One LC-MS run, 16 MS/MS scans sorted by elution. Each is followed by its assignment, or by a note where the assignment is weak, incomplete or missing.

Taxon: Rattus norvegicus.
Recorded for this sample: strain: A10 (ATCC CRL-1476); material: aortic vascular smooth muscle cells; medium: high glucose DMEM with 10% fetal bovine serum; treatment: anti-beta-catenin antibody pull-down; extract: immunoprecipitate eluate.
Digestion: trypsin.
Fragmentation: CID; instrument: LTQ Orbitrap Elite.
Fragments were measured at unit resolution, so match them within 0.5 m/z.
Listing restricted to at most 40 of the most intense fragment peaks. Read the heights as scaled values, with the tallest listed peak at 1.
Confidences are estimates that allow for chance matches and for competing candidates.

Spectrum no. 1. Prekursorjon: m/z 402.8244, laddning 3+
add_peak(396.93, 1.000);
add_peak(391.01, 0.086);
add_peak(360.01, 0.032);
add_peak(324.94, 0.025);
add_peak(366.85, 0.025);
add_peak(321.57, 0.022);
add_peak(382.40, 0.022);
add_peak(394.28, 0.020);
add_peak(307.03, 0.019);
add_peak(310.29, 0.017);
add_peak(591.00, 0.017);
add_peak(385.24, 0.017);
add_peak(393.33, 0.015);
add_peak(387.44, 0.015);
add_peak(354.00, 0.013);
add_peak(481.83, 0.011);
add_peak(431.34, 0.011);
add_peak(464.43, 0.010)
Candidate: EDTEEYNLR + a calcium ion in place of two protons (+37.947 Da) (site open) [35%]
Marked peaks: y5(2+) at 366.85; b5(2+) at 321.57; p-18(3+) at 396.93

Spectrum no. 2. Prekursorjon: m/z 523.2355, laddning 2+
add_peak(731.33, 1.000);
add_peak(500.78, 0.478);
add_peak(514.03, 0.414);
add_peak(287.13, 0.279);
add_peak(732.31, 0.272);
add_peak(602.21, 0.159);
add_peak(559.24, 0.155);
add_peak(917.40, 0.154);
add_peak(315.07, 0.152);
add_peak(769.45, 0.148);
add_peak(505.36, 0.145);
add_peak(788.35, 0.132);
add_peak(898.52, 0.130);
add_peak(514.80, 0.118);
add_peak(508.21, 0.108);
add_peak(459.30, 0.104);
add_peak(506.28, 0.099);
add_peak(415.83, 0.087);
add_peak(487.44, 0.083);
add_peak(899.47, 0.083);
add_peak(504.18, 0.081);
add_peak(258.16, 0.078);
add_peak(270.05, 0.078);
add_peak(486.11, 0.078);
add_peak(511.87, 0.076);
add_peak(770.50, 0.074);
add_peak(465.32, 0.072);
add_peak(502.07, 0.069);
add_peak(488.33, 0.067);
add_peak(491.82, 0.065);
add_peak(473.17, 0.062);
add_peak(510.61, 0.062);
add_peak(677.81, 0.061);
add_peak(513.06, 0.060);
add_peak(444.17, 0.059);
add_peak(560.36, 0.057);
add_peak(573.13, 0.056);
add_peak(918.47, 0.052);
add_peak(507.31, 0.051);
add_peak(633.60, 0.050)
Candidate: [Carbamidomethyl]-AWEEYYK [75%]
Marked peaks: y3 at 473.17; y4 at 602.21; y5 at 731.33; y6 at 917.40; y6(2+) at 459.30; b2 at 315.07; b3 at 444.17; b4 at 573.13; a2 at 287.13; p-18(2+) at 514.03; y5 isotope at 732.31; y6 isotope at 918.47

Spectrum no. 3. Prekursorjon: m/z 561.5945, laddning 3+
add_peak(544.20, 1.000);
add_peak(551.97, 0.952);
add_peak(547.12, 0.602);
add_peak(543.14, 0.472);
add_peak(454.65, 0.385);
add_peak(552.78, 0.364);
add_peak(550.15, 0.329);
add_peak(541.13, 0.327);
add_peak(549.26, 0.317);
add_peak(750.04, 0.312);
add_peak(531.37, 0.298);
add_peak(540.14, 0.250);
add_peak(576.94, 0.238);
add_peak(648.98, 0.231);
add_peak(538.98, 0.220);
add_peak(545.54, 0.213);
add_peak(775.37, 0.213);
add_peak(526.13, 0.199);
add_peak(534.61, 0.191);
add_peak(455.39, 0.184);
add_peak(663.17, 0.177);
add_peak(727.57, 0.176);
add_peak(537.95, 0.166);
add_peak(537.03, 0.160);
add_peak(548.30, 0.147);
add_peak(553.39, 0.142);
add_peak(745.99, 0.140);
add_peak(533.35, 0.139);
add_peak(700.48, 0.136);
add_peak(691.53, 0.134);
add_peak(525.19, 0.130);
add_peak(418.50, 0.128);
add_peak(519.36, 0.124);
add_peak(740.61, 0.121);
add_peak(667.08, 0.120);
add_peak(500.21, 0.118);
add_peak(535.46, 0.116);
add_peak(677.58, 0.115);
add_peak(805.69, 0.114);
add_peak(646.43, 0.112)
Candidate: AIVIC[Carbamidomethyl]PTDEDLKDR with a calcium ion in place of two protons (+37.947 Da) (unlocalised) [40%]
Marked peaks: y4 at 531.37; y5 at 646.43; y6 at 775.37; y11(2+) at 700.48; y12(2+) at 750.04; b8(2+) at 454.65; b9(2+) at 519.36; b10(2+) at 576.94

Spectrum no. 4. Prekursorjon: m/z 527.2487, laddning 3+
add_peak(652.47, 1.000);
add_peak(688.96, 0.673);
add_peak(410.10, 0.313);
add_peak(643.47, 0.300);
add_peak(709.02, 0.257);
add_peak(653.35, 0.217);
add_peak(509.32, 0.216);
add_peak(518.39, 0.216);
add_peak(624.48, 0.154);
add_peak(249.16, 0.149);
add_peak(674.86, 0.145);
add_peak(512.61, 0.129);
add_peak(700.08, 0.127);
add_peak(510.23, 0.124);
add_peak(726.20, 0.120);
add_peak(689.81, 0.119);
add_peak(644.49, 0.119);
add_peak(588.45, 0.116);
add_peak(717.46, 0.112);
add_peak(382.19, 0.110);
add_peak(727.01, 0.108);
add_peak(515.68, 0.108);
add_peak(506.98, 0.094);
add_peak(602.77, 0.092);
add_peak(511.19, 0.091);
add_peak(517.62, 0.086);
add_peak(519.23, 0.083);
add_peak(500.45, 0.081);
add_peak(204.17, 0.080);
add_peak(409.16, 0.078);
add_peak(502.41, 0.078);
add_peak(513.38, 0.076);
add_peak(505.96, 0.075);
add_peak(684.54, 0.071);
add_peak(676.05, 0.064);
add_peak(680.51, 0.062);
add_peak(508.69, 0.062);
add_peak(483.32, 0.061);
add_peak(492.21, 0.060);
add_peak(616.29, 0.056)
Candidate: YIVNVYQISEEGK with a calcium ion in place of two protons (+37.947 Da); the site is not settled [90%]
Protein's organism: Rattus norvegicus
Marked peaks: y2 at 204.17; y10(2+) at 602.77; y11(2+) at 652.47; y12(2+) at 709.02; b11(2+) at 688.96; b12(2+) at 717.46; y11-18(2+) at 643.47; a2 at 249.16

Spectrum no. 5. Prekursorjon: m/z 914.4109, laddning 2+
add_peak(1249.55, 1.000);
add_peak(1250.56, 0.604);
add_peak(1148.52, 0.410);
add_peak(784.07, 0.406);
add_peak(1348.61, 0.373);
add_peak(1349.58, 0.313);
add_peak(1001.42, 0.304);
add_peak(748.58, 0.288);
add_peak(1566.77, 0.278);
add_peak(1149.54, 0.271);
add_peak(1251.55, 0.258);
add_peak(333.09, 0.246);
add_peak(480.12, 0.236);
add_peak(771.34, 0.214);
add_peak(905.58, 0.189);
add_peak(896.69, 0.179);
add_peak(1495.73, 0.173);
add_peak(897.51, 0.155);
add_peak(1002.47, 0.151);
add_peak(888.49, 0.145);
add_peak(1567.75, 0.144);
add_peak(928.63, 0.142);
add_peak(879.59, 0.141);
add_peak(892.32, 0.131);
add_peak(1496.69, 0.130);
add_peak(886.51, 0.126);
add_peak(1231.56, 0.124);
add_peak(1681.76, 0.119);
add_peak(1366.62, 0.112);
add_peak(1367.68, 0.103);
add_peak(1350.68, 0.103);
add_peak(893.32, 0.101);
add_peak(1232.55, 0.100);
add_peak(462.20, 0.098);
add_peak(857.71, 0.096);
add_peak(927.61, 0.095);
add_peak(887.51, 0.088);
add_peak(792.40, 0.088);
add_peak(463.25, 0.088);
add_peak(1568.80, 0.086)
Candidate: [Carbamidomethyl]-SDFDEFERQLNENK [30%]
Marked peaks: b13 at 1681.76; p-18(2+) at 905.58

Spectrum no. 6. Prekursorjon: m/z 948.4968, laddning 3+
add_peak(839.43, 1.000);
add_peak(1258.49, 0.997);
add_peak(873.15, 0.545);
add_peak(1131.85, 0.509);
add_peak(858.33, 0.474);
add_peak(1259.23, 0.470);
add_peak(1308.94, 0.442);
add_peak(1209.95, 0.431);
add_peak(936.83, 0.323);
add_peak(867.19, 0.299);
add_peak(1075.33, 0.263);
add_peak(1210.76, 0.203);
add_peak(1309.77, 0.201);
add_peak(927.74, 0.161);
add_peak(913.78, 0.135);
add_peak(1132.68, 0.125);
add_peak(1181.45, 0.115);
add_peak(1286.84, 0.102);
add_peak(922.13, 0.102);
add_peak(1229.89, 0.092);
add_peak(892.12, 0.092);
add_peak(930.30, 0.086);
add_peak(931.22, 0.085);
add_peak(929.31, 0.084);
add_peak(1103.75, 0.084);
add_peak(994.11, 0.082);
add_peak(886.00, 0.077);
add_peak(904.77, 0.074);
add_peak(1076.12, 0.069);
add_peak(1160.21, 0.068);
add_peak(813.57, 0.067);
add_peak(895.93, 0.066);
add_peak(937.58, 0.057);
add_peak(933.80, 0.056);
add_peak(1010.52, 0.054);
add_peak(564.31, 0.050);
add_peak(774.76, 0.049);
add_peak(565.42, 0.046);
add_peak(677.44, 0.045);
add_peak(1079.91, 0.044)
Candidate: [Carbamidomethyl]-GLTPGVIYEGQLISIQQYGHQEVTR [25%]
Marked peaks: y16(2+) at 929.31; y18(2+) at 1075.33; y19(2+) at 1131.85; y20(2+) at 1181.45; y21(2+) at 1209.95; y22(2+) at 1258.49; y22(3+) at 839.43; y23(2+) at 1308.94; y23(3+) at 873.15; b8 at 858.33; b6-18 at 564.31; b7-18 at 677.44

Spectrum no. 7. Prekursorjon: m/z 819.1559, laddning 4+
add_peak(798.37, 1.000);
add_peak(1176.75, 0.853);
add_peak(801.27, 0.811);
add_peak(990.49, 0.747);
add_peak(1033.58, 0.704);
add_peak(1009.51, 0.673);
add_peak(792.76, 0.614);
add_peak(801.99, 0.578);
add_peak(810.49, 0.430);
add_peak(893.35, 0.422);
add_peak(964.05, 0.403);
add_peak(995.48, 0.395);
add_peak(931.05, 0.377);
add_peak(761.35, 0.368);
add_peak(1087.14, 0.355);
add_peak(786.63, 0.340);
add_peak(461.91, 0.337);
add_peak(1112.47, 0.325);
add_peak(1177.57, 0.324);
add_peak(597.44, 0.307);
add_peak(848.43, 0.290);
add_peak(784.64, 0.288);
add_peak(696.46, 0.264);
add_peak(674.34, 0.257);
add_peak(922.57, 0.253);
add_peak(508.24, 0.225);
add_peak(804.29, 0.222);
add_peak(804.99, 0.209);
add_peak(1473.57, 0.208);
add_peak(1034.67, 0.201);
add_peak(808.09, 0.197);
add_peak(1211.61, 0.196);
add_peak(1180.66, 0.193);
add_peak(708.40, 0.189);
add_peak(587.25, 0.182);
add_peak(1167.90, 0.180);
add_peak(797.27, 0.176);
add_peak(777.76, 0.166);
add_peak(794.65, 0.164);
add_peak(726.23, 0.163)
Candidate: unidentified

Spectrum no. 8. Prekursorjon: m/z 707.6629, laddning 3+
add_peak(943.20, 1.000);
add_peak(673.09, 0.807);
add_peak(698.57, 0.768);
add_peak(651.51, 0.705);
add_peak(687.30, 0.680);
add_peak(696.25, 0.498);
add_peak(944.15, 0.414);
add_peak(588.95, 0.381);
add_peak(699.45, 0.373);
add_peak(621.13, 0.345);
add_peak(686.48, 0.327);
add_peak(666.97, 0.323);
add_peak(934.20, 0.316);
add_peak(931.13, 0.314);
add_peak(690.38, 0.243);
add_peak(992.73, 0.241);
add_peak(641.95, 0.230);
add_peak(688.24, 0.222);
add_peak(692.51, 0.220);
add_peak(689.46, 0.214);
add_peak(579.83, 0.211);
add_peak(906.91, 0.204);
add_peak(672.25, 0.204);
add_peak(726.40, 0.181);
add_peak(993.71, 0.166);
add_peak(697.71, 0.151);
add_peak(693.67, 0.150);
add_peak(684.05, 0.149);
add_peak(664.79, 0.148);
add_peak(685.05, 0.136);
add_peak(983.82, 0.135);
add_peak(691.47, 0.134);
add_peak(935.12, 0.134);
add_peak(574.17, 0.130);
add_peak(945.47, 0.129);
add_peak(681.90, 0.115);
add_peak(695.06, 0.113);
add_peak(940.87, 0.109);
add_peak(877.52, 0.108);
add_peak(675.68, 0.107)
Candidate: HVINFDLPSDIEEYVHR with a calcium ion in place of two protons (+37.947 Da); the site is not settled [30%]
Marked peaks: y4 at 574.17; y10(2+) at 641.95; y11(2+) at 698.57; y15(2+) at 943.20; y16(2+) at 992.73; b6 at 726.40

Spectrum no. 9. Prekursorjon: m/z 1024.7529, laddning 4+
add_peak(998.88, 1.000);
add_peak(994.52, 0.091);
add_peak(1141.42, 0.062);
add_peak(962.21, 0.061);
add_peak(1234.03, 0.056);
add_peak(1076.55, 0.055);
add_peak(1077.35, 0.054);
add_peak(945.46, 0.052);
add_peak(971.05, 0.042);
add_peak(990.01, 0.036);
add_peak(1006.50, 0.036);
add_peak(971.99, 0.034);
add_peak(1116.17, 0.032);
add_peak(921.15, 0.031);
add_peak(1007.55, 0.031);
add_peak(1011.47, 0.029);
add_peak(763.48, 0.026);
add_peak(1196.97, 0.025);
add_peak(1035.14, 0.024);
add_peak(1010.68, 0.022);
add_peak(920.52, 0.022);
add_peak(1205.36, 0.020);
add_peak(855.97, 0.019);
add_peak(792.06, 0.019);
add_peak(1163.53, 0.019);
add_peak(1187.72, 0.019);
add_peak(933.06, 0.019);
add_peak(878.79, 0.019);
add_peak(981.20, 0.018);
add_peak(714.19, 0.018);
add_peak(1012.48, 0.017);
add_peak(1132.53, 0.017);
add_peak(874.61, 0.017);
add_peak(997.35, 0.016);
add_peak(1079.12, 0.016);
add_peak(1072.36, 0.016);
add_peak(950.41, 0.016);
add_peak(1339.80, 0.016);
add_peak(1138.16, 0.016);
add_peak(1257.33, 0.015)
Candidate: VNPSQTHNNLYAWGQETGAPILTDDVSLQVFMDH[Carbamidomethyl]LK [20%] / VNPSQTHNNLYAWGQETGAPILTDDVSLQVFM[Carbamidomethyl]DHLK [5%] / VNPSQTHNNLYAWGQETGAPILTDDVSLQVFMD[Carbamidomethyl]HLK [5%]
Marked peaks for the leading candidate: b13(2+) at 763.48; b16(2+) at 920.52; b17(2+) at 971.05; b19(2+) at 1035.14

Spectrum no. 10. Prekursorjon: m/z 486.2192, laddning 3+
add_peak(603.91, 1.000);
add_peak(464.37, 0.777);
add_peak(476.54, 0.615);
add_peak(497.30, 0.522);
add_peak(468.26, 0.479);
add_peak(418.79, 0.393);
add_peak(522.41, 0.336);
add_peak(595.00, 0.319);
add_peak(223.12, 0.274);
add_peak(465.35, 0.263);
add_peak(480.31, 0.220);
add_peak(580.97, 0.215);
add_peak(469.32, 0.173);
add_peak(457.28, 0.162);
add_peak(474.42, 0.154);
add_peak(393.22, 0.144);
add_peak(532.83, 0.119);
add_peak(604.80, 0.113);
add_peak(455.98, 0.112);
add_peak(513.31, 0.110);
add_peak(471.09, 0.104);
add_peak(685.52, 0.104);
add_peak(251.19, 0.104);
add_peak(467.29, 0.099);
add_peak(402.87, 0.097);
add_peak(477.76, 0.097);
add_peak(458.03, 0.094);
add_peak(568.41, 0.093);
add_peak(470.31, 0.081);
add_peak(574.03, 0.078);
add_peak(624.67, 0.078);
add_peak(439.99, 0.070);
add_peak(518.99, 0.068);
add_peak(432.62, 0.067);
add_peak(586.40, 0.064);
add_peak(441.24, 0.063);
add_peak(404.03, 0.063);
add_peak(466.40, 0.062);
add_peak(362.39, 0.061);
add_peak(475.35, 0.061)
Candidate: SYYDAILEAAFR with a calcium ion in place of two protons (+37.947 Da); the site is not settled [40%]
Marked peaks: y3 at 393.22; y4 at 464.37; y9(2+) at 522.41; y10(2+) at 603.91; y11(2+) at 685.52; b2 at 251.19; b8(2+) at 497.30; b9(2+) at 532.83; b10(2+) at 568.41; a2 at 223.12; p-18(3+) at 480.31; y4 isotope at 465.35

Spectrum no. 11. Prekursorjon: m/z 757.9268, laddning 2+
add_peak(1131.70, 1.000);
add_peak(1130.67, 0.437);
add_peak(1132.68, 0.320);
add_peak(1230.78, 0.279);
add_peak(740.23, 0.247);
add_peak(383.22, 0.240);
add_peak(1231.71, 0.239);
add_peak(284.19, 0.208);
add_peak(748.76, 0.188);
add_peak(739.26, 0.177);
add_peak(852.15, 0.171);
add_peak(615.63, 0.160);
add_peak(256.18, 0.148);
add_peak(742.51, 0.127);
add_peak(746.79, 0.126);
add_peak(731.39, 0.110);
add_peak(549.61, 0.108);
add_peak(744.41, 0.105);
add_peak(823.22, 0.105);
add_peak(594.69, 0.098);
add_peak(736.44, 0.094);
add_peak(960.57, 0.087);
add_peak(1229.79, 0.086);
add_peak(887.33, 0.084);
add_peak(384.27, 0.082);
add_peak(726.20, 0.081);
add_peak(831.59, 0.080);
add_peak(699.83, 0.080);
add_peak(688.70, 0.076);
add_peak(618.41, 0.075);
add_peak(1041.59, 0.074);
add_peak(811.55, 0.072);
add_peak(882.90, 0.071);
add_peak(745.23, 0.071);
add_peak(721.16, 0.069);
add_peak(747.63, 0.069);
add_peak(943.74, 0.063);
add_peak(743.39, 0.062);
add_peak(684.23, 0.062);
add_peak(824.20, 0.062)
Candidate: [Carbamidomethyl]-LLSALEDLEVLSR [35%]
Marked peaks: y7 at 831.59; y8 at 960.57; b2 at 284.19; b6 at 684.23; b9 at 1041.59; a2 at 256.18; p-18(2+) at 748.76

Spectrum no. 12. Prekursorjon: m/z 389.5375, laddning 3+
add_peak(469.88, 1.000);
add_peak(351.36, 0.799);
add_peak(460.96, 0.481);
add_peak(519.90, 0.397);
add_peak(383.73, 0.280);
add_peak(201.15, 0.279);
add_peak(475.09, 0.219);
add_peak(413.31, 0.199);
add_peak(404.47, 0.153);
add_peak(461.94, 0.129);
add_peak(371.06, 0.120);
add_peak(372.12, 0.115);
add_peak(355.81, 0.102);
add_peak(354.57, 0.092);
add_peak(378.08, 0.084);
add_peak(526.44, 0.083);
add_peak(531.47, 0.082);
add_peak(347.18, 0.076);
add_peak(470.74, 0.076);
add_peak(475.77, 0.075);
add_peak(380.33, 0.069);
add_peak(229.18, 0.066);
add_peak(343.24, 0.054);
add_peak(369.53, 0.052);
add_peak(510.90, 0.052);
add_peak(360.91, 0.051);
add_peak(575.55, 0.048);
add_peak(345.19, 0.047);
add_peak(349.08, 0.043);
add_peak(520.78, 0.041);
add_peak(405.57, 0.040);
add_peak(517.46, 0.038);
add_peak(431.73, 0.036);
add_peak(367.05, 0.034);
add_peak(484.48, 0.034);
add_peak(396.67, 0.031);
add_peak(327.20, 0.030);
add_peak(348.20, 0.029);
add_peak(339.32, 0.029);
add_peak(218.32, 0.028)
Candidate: DLLDLLVEAK with a calcium ion in place of two protons (+37.947 Da) (unlocalised) [90%]
Marked peaks: y6(2+) at 355.81; y7(2+) at 413.31; y8(2+) at 469.88; y9(2+) at 526.44; b2 at 229.18; b8(2+) at 475.09; y8-18(2+) at 460.96; a2 or y2-17 at 201.15; p-18(3+) at 383.73

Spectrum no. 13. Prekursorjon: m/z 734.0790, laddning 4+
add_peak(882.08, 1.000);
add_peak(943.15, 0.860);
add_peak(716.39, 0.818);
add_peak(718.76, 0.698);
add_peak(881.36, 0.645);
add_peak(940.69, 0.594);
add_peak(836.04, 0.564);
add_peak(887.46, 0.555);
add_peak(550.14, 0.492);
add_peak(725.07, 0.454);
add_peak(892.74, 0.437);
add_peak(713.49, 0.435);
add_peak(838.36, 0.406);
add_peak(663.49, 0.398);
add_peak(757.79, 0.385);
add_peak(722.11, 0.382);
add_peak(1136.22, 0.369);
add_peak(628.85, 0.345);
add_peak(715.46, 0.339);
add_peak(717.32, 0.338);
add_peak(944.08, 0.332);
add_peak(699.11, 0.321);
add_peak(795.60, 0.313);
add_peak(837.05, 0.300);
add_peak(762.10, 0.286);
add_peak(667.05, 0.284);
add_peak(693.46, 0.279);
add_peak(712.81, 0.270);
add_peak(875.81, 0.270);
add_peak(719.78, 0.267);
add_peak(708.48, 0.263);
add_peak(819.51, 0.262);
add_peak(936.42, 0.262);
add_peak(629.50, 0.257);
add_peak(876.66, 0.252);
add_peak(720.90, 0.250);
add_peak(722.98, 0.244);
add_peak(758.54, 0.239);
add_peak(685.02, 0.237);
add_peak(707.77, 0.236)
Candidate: YKDEDGDLITIFDSSDLSFAIQC[Carbamidomethyl]SR with a potassium ion in place of a proton (+37.956 Da); the site is not settled [40%]
Marked peaks: y4 at 550.14; y5 at 663.49; y7 at 881.36; y13(2+) at 762.10; y14(2+) at 836.04; y15(2+) at 892.74; y16(2+) at 943.15; b8 at 936.42; b20(2+) at 1136.22

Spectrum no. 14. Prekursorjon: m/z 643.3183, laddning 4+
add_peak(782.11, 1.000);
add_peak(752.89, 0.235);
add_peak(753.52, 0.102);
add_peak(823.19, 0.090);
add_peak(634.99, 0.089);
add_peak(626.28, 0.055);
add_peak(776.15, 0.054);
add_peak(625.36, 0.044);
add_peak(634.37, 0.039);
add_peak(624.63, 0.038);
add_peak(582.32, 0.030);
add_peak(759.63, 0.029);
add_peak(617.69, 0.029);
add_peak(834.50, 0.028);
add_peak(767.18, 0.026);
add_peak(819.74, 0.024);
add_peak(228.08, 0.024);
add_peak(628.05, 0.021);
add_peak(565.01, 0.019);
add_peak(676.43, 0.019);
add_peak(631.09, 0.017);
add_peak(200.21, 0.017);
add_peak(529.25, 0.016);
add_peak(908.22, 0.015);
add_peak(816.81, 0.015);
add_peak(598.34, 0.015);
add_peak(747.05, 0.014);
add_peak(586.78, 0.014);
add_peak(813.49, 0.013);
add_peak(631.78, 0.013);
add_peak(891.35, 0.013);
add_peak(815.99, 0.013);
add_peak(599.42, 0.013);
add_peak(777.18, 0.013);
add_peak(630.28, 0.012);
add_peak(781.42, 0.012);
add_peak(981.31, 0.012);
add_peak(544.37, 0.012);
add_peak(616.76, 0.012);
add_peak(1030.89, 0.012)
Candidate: NLSPVVSNELLEQAFSQFGPVEK and a potassium ion in place of a proton (+37.956 Da), position not fixed by the fragments [40%]
Marked peaks: y13(2+) at 759.63; b2 at 228.08; b14(2+) at 767.18; a6 at 582.32

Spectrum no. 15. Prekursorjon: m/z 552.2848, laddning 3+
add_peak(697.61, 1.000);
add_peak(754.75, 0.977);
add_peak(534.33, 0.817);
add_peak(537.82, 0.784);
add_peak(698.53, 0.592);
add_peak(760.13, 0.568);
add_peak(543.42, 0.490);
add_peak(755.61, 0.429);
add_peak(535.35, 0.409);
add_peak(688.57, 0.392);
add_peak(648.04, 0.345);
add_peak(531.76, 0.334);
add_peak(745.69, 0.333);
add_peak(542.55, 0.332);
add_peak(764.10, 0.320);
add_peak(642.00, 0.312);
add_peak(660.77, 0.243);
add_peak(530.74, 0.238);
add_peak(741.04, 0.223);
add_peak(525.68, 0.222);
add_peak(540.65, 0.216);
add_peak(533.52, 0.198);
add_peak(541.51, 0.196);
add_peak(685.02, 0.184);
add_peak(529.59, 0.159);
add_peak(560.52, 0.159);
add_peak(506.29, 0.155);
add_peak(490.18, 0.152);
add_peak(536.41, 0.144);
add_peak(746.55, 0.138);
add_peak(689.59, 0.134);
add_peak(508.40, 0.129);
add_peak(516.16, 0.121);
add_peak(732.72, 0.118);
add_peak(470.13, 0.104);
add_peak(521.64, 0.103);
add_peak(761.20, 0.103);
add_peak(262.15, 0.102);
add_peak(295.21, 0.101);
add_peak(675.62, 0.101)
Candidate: FNVLLTTYEYIIK plus a calcium ion in place of two protons (+37.947 Da), site not determined [90%]
Marked peaks: y10(2+) at 648.04; y11(2+) at 697.61; b2 at 262.15; b9(2+) at 560.52; b10(2+) at 642.00; b6 or y11-18(2+) at 688.57; y12(2+) or b12(2+) at 754.75

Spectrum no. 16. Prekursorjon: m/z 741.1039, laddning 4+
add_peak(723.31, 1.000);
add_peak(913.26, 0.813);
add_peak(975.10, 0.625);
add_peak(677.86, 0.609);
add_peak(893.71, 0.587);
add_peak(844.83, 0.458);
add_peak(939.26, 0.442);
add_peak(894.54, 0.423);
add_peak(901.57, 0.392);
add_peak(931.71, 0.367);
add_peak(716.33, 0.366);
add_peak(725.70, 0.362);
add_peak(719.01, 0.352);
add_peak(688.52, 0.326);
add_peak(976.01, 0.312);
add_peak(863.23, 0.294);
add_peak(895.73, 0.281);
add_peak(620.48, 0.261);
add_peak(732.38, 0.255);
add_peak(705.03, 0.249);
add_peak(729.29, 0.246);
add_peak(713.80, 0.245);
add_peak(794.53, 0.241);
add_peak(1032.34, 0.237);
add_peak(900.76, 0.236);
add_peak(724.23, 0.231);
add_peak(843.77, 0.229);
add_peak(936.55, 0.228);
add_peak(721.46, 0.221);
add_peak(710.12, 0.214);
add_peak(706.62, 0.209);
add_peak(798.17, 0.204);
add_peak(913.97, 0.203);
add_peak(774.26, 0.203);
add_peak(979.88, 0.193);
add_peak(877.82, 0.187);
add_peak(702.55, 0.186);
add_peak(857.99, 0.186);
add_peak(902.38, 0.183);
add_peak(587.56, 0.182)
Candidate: GPQM[Oxidation]PLIFLYVVDTC[Carbamidomethyl]IEDEDLQALK plus a calcium ion in place of two protons (+37.947 Da), site not determined [40%]
Marked peaks: y8 at 931.71; y10(2+) at 587.56; y13(2+) at 794.53; y14(2+) at 843.77; y15(2+) at 893.71; y16(2+) at 975.10